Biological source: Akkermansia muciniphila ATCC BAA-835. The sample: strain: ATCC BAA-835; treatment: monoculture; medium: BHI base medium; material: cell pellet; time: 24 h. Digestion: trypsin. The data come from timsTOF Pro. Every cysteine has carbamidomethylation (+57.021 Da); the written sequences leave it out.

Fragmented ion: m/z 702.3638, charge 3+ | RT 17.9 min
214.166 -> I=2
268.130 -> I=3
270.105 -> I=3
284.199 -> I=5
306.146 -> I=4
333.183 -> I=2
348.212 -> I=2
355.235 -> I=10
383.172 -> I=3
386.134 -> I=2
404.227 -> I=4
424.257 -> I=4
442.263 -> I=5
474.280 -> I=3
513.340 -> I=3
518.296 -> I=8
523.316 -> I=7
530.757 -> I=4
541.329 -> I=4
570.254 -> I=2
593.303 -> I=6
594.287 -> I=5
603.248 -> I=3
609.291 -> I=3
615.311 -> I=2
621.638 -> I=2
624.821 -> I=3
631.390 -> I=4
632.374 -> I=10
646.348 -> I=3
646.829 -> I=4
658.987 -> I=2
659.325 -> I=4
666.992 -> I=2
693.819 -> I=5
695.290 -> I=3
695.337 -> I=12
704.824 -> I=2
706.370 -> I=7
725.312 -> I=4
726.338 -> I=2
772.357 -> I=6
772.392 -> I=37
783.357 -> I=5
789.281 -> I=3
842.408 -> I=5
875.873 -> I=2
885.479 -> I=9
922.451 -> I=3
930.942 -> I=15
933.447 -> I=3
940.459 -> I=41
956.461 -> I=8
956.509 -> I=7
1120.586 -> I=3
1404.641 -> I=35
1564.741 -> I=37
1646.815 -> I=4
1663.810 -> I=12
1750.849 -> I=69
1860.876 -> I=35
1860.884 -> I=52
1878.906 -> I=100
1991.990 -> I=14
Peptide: IIQSVSGEHVVNFTW(kyn)AASR
Conf.: fairly high
Other contenders: none
Precursor mass error: -0.3 ppm | Explained intensity: 56% | Bond coverage: 12 of 18 | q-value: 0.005 | Organism: Akkermansia muciniphila | Precursor neutral mass: 2104.070 Da | Residues whose order the peaks leave open: S6-V11, S18-R19
Fragment matches: 333.183 y3, 355.235 b3, 404.227 y4, 424.257 b4-H2O, 442.263 b4, 513.340 a5, 523.316 b5-H2O, 541.329 b5, 594.287 y5, 695.337 y6, 842.408 y7, 922.451 b17 2+, 930.942 y17-H2O 2+, 956.461 y8, 1564.741 y14, 1646.815 y15-NH3, 1663.810 y15, 1750.849 y16, 1860.884 y17-H2O, 1878.906 y17, 1991.990 y18